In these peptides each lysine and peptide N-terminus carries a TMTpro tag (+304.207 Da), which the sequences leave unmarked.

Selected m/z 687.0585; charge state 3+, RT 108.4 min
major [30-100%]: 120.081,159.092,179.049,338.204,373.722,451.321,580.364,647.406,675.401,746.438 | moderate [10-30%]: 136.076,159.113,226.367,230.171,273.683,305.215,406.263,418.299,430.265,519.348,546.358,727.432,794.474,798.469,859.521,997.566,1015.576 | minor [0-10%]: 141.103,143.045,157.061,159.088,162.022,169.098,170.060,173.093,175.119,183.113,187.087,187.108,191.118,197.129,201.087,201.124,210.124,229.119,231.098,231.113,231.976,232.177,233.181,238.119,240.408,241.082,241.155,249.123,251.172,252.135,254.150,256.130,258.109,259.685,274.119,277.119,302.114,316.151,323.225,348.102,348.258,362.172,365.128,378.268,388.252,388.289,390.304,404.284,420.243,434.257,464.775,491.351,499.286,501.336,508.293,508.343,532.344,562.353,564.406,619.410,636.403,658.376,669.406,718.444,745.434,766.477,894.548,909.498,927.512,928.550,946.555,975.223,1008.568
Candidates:
1) LQEALSSVEAFEK (confidence 0.99)
PTMs: only the fixed ones | Error: +2.1 ppm | Intensity explained: 60% | Backbone bonds with an ion: 11 of 12 | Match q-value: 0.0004 | Measured neutral mass: 2058.154 Da
Annotation:
| m/z | ion |
|---|---|
| 120.081 | imm(F) |
| 159.113 | int(SV-CO) |
| 169.098 | int(SV-H2O) |
| 173.093 | int(EA-CO) |
| 183.113 | int(LS-H2O) |
| 187.108 | int(SV) |
| 201.087 | int(EA) |
| 201.124 | int(LS) |
| 229.119 | int(VE) |
| 249.123 | int(FE-CO) |
| 258.109 | int(QE) |
| 277.119 | int(FE) |
| 305.215 | tag ion |
| 316.151 | int(SVE) |
| 390.304 | a1 |
| 418.299 | b1 |
| 451.321 | y1 |
| 546.358 | b2 |
| 562.353 | y2-H2O |
| 580.364 | y2 |
| 647.406 | a3 |
| 658.376 | b3-NH3 |
| 675.401 | b3 |
| 718.444 | a4 |
| 727.432 | y3 |
| 746.438 | b4 |
| 798.469 | y4 |
| 859.521 | b5 |
| 909.498 | y5-H2O |
| 927.512 | y5 |
| 928.550 | b6-H2O |
| 946.555 | b6 |
| 1008.568 | y6-H2O |
| 1015.576 | b7-H2O |

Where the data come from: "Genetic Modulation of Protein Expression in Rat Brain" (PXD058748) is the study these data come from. Source organism: Rattus norvegicus. Conditions of this sample: material: whole brain. The enzyme used for digestion was trypsin. Instrument: Orbitrap Fusion (fragmentation by HCD).